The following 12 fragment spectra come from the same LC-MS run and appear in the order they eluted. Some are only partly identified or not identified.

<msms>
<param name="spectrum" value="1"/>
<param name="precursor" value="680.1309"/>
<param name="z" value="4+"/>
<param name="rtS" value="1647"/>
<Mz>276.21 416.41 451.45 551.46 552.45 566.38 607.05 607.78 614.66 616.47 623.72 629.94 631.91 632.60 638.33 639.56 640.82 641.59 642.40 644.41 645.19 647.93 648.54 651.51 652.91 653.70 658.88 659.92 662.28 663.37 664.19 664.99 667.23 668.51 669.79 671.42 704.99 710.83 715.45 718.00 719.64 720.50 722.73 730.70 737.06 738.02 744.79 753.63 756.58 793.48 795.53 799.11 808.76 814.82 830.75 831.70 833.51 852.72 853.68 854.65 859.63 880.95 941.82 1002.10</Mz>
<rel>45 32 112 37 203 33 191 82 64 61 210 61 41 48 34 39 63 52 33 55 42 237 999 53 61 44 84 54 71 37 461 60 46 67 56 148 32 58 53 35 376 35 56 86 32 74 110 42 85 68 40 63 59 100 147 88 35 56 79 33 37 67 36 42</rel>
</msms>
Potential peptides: {"K[TMTpro]IGQQPQQPGAPPQQDYTK[TMTpro]": "50%", "[TMTpro]-KIGQQPQQPGAPPQQDYTK[TMTpro]": "40%"}
Same sequence; the site is what is uncertain.
Peak identities for the first candidate:
* 451.45 = y1
* 552.45 = y2
* 607.05 = b8++
* 704.99 = y10++
* 715.45 = y3
* 719.64 = b11++
* 744.79 = y11-H2O++
* 753.63 = y11++
* 830.75 = y4
* 831.70 = y4 isotope
* 859.63 = b5

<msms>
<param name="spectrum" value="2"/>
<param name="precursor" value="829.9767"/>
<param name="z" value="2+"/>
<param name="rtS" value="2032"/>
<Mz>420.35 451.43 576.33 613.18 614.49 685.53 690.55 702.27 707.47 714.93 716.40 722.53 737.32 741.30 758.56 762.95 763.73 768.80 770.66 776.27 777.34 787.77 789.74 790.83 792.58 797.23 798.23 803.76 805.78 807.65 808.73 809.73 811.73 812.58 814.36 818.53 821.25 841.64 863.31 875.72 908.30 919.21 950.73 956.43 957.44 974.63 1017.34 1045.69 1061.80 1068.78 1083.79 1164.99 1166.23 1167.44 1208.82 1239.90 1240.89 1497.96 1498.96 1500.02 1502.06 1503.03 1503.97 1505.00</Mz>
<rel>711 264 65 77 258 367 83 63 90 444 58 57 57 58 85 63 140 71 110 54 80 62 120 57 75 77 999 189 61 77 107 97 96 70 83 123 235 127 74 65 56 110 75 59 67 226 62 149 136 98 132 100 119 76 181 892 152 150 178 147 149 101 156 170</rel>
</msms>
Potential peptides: {"[TMTpro]-N[Deamidated]GVNQGVAYK[TMTpro]": "98%"}
Peak identities:
* 420.35 = b1
* 451.43 = y1
* 576.33 = b3
* 614.49 = y2
* 685.53 = y3
* 690.55 = b4
* 818.53 = b5
* 821.25 = precursor-H2O++
* 841.64 = y5
* 875.72 = b6
* 974.63 = b7
* 1045.69 = b8
* 1083.79 = y7
* 1208.82 = b9
* 1239.90 = y9
* 1240.89 = y9 isotope

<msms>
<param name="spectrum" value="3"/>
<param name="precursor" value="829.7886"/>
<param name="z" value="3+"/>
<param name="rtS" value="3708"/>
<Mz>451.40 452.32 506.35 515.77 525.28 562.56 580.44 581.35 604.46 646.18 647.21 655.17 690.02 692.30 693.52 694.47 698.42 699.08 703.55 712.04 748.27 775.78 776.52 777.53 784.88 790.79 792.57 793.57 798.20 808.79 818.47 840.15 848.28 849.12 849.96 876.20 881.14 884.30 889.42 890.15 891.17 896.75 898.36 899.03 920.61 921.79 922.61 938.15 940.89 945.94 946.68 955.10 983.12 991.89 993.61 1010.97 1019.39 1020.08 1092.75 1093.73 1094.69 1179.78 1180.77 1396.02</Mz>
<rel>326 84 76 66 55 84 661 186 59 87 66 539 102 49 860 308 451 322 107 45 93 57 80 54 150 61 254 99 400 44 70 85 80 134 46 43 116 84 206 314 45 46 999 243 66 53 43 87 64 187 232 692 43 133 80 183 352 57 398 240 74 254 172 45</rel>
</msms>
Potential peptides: {"LGHVVMGNNAVSPYQQVIEK[TMTpro]": "99%"}
Peak identities:
* 451.40 = y1
* 452.32 = y1 isotope
* 506.35 = b5
* 580.44 = y2
* 581.35 = y2 isotope
* 655.17 = y8++
* 693.52 = y3
* 698.42 = y9++
* 748.27 = y10++
* 784.88 = b15++
* 792.57 = y4
* 793.57 = y4 isotope
* 898.36 = b17++
* 920.61 = y5
* 991.89 = y15++
* 993.61 = b10
* 1019.39 = b19++
* 1092.75 = b11
* 1093.73 = b11 isotope
* 1179.78 = b12
* 1180.77 = b12 isotope

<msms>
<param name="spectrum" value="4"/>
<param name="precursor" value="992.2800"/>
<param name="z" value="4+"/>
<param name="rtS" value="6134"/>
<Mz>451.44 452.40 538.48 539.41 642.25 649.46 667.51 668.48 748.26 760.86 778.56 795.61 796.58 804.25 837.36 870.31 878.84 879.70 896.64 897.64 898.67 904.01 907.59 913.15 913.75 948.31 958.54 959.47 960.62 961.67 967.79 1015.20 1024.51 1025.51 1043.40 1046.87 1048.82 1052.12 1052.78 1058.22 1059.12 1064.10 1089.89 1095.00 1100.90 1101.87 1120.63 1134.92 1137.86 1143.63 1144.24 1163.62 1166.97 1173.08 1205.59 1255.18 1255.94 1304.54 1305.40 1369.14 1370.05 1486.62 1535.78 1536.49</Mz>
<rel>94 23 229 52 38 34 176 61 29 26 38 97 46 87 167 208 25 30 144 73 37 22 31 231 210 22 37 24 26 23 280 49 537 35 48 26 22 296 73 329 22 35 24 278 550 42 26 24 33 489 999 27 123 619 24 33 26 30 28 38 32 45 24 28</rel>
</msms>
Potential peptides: {"[TMTpro]-EPGK[TMTpro]FDLVYHNEN[Deamidated]GAEVVEYAVTQESK[TMTpro]": "70%", "[TMTpro]-EPGK[TMTpro]FDLVYHN[Deamidated]ENGAEVVEYAVTQESK[TMTpro]": "15%", "[TMTpro]-EPGK[TMTpro]FDLVYHNENGAEVVEYAVTQESK[TMTpro] as its M+1 isotope": "5%"}
Peak identities for the first candidate:
* 451.44 = y1
* 452.40 = y1 isotope
* 538.48 = y2
* 539.41 = y2 isotope
* 649.46 = y3-H2O
* 667.51 = y3
* 668.48 = y3 isotope
* 778.56 = y4-NH3
* 795.61 = y4
* 796.58 = y4 isotope
* 804.25 = b16+++
* 837.36 = b17+++
* 870.31 = y13-H2O++ or b18+++
* 896.64 = y5
* 897.64 = y5 isotope
* 907.59 = y14++
* 913.15 = b19+++
* 967.79 = b20+++
* 1024.51 = b22+++
* 1058.22 = b23+++
* 1095.00 = b24-H2O+++ or b24-NH3+++
* 1100.90 = b24+++
* 1143.63 = b25+++
* 1166.97 = b26-H2O+++ or b26-NH3+++
* 1173.08 = b26+++
* 1255.18 = b17++

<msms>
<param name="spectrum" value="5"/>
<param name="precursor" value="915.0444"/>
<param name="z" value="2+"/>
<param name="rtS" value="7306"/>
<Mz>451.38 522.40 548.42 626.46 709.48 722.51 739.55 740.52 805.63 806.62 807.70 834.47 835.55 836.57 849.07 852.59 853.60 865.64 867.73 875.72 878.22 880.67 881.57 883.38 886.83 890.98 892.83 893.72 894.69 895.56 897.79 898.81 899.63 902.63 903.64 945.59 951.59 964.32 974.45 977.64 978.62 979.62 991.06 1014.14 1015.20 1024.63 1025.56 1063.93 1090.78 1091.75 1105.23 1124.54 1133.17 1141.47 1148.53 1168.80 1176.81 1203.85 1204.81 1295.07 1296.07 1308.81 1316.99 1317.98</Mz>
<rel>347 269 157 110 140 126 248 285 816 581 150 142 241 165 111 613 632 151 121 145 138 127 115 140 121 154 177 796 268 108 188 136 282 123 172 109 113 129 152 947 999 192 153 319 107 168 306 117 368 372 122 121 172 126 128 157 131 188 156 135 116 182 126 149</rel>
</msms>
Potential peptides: {"GDINILLIGDPSVAK[TMTpro]": "99%"}
Peak identities:
* 451.38 = y1
* 522.40 = y2
* 626.46 = b6
* 722.51 = b7-NH3
* 739.55 = b7
* 805.63 = y5
* 835.55 = b8-NH3
* 836.57 = b8-NH3 isotope
* 852.59 = b8
* 886.83 = y14++
* 902.63 = y6-H2O
* 903.64 = y6-NH3
* 977.64 = y7
* 1024.63 = b10
* 1090.78 = y8
* 1203.85 = y9
* 1204.81 = y9 isotope
* 1316.99 = y10

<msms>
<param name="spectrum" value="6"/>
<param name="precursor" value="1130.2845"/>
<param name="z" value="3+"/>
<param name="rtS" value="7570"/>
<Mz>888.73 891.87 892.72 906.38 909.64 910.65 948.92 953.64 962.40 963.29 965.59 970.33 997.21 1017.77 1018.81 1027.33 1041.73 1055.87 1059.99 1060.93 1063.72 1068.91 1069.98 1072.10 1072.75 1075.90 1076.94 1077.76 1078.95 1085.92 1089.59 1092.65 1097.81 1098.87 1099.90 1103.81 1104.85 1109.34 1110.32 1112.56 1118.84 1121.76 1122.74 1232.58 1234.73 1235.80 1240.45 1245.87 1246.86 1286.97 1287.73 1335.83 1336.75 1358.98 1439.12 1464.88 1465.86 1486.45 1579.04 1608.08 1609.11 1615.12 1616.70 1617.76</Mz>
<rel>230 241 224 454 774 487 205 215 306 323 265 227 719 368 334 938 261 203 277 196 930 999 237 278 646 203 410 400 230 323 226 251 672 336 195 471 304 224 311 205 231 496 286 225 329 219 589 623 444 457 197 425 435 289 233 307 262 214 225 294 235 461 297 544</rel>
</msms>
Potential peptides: {"[TMTpro]-LTQLQELDLSNNHLETLPDNLGLSHLR as its M+1 isotope": "85%", "anything else": "15%"}
Peak identities:
* 888.73 = b5
* 906.38 = b13++
* 909.64 = y8
* 910.65 = y8 isotope
* 953.64 = b14-H2O++
* 1017.77 = b6
* 1027.33 = b15++
* 1072.10 = y19++ or b26+++
* 1121.76 = y10
* 1122.74 = y10 isotope
* 1234.73 = y11
* 1235.80 = y11 isotope
* 1240.45 = b19++
* 1245.87 = b8
* 1246.86 = b8 isotope
* 1335.83 = y12
* 1336.75 = y12 isotope
* 1358.98 = b9
* 1439.12 = b23++
* 1464.88 = y13
* 1465.86 = y13 isotope

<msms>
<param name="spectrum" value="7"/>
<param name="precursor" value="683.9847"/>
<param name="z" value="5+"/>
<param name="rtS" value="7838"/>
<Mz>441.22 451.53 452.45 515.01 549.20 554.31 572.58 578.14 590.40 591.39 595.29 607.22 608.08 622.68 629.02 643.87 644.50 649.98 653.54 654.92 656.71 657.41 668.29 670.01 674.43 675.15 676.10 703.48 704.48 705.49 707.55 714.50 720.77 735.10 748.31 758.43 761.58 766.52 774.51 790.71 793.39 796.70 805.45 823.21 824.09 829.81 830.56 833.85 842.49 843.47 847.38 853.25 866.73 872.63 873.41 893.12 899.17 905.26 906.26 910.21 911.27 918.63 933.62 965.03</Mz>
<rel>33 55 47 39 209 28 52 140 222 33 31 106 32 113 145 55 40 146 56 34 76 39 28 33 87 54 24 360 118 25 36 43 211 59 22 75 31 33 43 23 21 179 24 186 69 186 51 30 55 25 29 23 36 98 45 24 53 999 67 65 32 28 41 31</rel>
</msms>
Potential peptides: {"[TMTpro]-GLDIPEVDLVIQSSPPK[TMTpro]DVESYIHR as its M+1 isotope": "99%"}
Peak identities:
* 578.14 = y12+++
* 590.40 = b3
* 591.39 = b3 isotope
* 607.22 = y13+++
* 629.02 = b9++
* 649.98 = y14+++
* 703.48 = b4
* 704.48 = b4 isotope
* 720.77 = y16+++
* 796.70 = y18+++
* 823.21 = y11++
* 829.81 = y19+++
* 872.63 = y20+++
* 905.26 = y21+++

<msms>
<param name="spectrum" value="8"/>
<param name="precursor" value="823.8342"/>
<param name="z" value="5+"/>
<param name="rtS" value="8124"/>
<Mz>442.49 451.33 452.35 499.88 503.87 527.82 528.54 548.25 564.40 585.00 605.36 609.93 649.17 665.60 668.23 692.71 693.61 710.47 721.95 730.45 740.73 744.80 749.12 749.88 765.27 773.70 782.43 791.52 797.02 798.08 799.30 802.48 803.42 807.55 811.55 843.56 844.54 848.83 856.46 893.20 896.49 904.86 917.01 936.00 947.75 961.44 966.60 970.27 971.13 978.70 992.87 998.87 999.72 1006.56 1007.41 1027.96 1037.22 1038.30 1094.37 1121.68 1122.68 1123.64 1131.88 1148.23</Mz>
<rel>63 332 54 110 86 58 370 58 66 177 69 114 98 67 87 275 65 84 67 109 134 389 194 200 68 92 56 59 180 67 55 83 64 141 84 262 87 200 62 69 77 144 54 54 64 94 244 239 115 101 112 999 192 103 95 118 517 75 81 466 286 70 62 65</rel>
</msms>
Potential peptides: {"[TMTpro]-YFDLYDPPPDVSC[Carbamidomethyl]VDVDTNTISQIGDK[TMTpro]K[TMTpro] as its M+1 isotope": "98%"}
Peak identities:
* 442.49 = y2++
* 451.33 = y1
* 452.35 = y1 isotope
* 528.54 = y4++
* 585.00 = y5++
* 649.17 = y6++
* 692.71 = y7++
* 730.45 = b3
* 749.12 = y8++
* 843.56 = b4
* 844.54 = b4 isotope
* 966.60 = y21+++
* 998.87 = y3
* 999.72 = y3 isotope
* 1006.56 = b5
* 1037.22 = y23+++
* 1094.37 = b16++
* 1121.68 = b6
* 1122.68 = b6 isotope

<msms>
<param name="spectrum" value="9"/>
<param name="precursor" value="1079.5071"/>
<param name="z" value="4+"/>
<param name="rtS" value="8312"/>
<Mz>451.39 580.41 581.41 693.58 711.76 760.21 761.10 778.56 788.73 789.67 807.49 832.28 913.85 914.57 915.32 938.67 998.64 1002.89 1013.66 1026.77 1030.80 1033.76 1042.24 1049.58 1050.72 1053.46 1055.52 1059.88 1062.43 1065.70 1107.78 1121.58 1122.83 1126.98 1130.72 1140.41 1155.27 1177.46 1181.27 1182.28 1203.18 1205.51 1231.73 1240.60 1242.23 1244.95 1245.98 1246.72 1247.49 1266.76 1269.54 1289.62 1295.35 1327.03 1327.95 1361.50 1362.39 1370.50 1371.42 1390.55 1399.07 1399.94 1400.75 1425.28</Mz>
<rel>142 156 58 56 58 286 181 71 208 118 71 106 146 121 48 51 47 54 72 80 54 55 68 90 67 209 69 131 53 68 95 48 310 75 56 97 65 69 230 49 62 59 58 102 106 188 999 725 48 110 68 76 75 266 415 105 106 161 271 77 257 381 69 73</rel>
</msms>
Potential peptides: {"[TMTpro]-FYPDTSFQEDEDYRDFEYSGPPPSAMMNLEK[TMTpro] as its M+1 isotope": "80%", "[TMTpro]-FYPDTSFQ[Deamidated]EDEDYRDFEYSGPPPSAMMNLEK[TMTpro]": "5%", "anything else": "15%"}
Either deamidation, or the instrument picked a heavier isotope.
Peak identities for the first candidate:
* 451.39 = y1
* 580.41 = y2
* 581.41 = y2 isotope
* 693.58 = y3
* 760.21 = y11++
* 788.73 = y12++
* 807.49 = y4
* 832.28 = y13++ or b11++
* 938.67 = y5
* 1049.58 = b14++
* 1140.41 = y7
* 1244.95 = b17++
* 1327.03 = b18++
* 1370.50 = b19++
* 1399.07 = b20++

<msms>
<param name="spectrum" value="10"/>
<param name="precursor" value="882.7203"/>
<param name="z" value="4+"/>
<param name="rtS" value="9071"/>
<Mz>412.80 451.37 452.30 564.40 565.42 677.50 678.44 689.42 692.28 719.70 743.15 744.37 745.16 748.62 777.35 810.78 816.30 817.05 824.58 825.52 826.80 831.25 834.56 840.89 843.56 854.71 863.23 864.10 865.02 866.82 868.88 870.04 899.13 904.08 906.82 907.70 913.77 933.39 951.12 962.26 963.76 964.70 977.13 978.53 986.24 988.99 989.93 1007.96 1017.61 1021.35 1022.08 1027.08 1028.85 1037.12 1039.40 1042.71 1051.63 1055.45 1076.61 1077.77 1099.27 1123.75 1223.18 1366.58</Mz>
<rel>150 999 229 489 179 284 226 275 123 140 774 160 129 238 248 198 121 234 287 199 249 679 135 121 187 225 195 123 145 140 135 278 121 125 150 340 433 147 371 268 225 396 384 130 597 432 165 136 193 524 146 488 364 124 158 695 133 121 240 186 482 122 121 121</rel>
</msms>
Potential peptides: {"[TMTpro]-GR[Deamidated]QEDAEEYLGFILNGLHEEMLNLK[TMTpro]": "50%", "[TMTpro]-GRQ[Deamidated]EDAEEYLGFILNGLHEEMLNLK[TMTpro]": "20%", "[TMTpro]-GRQEDAEEYLGFILN[Deamidated]GLHEEMLNLK[TMTpro]": "10%", "anything else": "20%"}
Same sequence; the site is what is uncertain.
Peak identities for the first candidate:
* 451.37 = y1
* 452.30 = y1 isotope
* 564.40 = y2
* 565.42 = y2 isotope
* 692.28 = b9++
* 777.35 = b11++
* 907.70 = b13++
* 951.12 = b22+++
* 988.99 = b23+++
* 1021.35 = b15++
* 1051.63 = y6
* 1366.58 = b9-NH3

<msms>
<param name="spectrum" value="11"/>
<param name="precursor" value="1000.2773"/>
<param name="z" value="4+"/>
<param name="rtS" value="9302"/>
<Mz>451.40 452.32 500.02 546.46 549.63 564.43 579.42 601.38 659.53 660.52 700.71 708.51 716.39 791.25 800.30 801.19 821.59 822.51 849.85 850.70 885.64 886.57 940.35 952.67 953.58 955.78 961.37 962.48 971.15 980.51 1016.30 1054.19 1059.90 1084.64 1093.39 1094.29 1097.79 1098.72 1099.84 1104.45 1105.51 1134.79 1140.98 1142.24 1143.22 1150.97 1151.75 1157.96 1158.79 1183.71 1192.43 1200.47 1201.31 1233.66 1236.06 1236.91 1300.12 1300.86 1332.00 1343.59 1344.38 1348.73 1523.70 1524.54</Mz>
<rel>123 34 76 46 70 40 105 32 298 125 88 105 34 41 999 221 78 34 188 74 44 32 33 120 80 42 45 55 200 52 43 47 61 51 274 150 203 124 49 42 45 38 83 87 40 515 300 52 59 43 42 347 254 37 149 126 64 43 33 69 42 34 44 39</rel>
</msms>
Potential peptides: {"[TMTpro]-ALGIPELVSQSQAVDPEQ[Deamidated]FSSQDSNIMLEQK[TMTpro]": "40%", "[TMTpro]-ALGIPELVSQSQAVDPEQFSSQDSN[Deamidated]IMLEQK[TMTpro]": "25%", "[TMTpro]-ALGIPELVSQSQAVDPEQFSSQ[Deamidated]DSNIMLEQK[TMTpro]": "15%", "[TMTpro]-ALGIPELVSQSQ[Deamidated]AVDPEQFSSQDSNIMLEQK[TMTpro]": "5%"}
Same sequence; the site is what is uncertain.
Peak identities for the first candidate:
* 451.40 = y1
* 452.32 = y1 isotope
* 546.46 = b3
* 579.42 = y2
* 659.53 = b4
* 660.52 = b4 isotope
* 700.71 = b11++
* 708.51 = y3
* 800.30 = b13++
* 821.59 = y4
* 822.51 = y4 isotope
* 849.85 = b14++
* 885.64 = b6
* 886.57 = b6 isotope
* 952.67 = y5
* 953.58 = y5 isotope
* 955.78 = b16++
* 1093.39 = y16++
* 1097.79 = b8
* 1098.72 = b8 isotope
* 1142.24 = y17-H2O++
* 1150.97 = y17++
* 1200.47 = y18++
* 1236.06 = y19++ or b21-H2O++

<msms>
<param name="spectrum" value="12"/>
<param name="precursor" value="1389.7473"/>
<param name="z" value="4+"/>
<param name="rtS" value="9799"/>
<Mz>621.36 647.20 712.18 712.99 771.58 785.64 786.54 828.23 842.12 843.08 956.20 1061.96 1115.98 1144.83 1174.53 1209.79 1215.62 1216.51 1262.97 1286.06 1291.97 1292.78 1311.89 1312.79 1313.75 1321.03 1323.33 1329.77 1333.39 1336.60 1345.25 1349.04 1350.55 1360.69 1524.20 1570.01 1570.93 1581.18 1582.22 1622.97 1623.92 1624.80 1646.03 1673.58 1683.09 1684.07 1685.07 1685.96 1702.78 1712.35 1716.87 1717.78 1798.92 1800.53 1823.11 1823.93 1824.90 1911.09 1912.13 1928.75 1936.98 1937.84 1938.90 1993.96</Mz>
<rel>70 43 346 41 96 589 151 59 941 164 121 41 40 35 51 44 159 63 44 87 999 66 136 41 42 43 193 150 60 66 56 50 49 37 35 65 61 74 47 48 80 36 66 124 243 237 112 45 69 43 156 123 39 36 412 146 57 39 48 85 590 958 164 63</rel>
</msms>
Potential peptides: {"[TMTpro]-K[TMTpro]ELENAEFIPMPDSPSPLSAAFSESEK[TMTpro]DTLPYEELQ[Deamidated]GLK[TMTpro] as its M+1 isotope": "75%", "[TMTpro]-K[TMTpro]ELENAEFIPMPDSPSPLSAAFSESEK[TMTpro]DTLPYEELQGLK[TMTpro] as its M+2 isotope": "15%"}
Either deamidation, or the instrument picked a heavier isotope.
Peak identities for the first candidate:
* 621.36 = y3
* 712.18 = b7++
* 785.64 = b8++
* 842.12 = b9++
* 956.20 = b11++
* 1215.62 = y28+++
* 1286.06 = y30-H2O+++ or y30-NH3+++
* 1291.97 = y30+++
* 1329.77 = y31+++
* 1570.01 = b8
* 1570.93 = b8 isotope
* 1673.58 = y25++
* 1683.09 = b9
* 1684.07 = b9 isotope
* 1716.87 = y26++
* 1823.11 = y28++
* 1911.09 = b11
* 1912.13 = b11 isotope
* 1936.98 = y30++

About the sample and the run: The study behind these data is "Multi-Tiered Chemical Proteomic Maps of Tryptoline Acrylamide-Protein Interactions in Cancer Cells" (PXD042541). Species: Homo sapiens. Sample details: strain: Ramos; material: cells. Proteins were proteolysed with trypsin. The fragmentation method was CID. Expect fragment mass errors of up to 0.5 m/z.